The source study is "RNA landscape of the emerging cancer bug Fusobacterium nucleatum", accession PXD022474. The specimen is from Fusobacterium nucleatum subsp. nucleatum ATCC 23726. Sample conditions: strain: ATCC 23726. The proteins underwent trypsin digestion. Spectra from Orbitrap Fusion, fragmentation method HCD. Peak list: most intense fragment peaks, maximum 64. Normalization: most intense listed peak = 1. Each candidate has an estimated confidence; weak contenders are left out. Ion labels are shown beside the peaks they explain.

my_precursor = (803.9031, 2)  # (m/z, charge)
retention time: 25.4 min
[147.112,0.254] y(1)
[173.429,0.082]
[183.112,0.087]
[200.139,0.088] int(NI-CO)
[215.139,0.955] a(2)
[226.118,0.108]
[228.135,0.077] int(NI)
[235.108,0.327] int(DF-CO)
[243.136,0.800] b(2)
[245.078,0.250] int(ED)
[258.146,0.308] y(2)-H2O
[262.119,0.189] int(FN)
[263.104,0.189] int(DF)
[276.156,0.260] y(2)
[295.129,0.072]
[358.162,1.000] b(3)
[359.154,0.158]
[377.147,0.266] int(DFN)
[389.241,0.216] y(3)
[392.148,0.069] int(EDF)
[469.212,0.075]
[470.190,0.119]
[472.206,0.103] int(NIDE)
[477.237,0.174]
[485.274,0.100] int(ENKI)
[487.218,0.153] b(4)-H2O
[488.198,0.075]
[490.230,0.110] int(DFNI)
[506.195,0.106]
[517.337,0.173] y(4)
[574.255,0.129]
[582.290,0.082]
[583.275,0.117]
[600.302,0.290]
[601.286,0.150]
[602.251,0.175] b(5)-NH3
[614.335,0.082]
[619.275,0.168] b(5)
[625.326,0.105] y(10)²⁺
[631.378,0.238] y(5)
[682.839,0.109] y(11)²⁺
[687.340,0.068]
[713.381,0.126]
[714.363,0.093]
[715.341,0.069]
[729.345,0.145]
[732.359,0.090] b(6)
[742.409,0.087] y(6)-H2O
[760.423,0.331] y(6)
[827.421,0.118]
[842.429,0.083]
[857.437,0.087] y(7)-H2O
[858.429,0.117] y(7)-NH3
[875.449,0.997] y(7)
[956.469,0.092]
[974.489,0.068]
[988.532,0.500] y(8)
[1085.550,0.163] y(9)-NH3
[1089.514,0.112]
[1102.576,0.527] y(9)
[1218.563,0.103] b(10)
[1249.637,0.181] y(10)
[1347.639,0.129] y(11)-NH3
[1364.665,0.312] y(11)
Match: LEDFNIDENKIEK
Confidence: 0.99
Modified residues: none | Molecular formula: C70H111N17O26 | Calculated mass: 1605.7886 Da | Intensity explained: 78% | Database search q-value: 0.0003 | Protein match: DegT/DnrJ/EryC1/StrS aminotransferase family protein (degT, D5RFH1) | Taxon: Fusobacterium nucleatum | Neutral mass: 1605.792 Da | Order not fixed by the main ion series: L1-E2